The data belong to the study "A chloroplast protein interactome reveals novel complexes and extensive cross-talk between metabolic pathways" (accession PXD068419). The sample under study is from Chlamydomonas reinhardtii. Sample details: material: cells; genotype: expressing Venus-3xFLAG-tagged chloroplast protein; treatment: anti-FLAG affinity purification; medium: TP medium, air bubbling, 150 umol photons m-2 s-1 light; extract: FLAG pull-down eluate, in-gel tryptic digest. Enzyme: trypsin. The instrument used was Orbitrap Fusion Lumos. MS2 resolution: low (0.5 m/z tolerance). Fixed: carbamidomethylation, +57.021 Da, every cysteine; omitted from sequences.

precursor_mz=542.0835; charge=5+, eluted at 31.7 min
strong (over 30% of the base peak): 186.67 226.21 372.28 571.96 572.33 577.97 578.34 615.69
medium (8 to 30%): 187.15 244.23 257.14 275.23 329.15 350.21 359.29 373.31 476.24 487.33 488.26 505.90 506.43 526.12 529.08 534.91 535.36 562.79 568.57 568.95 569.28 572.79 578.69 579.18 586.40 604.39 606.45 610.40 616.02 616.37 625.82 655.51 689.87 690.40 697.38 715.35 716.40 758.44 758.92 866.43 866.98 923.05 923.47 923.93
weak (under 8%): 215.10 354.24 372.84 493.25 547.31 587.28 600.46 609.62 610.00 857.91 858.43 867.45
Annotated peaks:
y3 2+ 186.67
y4 2+ 244.23
y2 275.23
b3 329.15
y3-H2O 354.24
b6 2+ 359.29
y3 372.28
b4 476.24
y4 487.33
y4 M+1 488.26
b15 3+ 578.34
y5 586.40
b5 604.39
b16 3+ 615.69
b11 2+ 625.82
b12 2+ 689.87
y6-H2O 697.38
y6 715.35
b13 2+ 758.44
b15 2+ 866.43
b16 2+ 923.05
Interpretation: GRDFKLGSFLEQHSELFEVDPKK, probability 99%
PTMs: none | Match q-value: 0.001 | From protein: Nucleoplasmin-like domain-containing protein (CHLRE_12g551050v5, A0A2K3D658) | Residues: 348-370 | Organism: Chlamydomonas reinhardtii | Precursor neutral mass: 2705.381 Da | Residues whose order the peaks leave open: G1-D3, G7-E11, S14-E15